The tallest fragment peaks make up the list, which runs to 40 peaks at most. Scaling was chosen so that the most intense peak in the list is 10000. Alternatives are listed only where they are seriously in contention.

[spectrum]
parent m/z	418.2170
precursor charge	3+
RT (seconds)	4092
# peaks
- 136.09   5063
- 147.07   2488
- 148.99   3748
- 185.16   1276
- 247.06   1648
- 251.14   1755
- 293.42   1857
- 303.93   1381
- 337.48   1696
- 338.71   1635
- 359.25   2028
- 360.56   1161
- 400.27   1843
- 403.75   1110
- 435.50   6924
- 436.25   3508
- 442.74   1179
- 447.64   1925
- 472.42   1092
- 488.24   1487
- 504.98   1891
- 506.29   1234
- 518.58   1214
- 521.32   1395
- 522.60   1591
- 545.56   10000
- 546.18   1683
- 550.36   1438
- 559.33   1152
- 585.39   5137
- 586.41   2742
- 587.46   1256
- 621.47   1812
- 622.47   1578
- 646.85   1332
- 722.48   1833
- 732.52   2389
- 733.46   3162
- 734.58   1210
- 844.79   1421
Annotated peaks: 136.09: imm. Y, 147.07: y1, 293.42: y5^2, 359.25: y3, 435.50: y7^2, 447.64: b7^2, 488.24: y4, 521.32: b4, 545.56: y9^2, 585.39: y5, 732.52: y6
Interpretation: YGYHFPELVK, very strong
Calculated mass: 1251.6288 Da; Cleavages seen: 7 of 9; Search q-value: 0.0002; From protein: Nucleolar protein 56 (NOP56, O00567); Location: 193-202; Taxon: Homo sapiens; Order not fixed by the main ion series: G2-Y3, L8-V9

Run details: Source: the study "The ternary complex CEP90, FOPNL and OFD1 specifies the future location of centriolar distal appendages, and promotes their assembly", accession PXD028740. Derived from Homo sapiens. The digestion used trypsin. How were the spectra acquired? On Orbitrap Fusion, using CID. Fragments were measured at unit resolution, so match them within 0.5 m/z.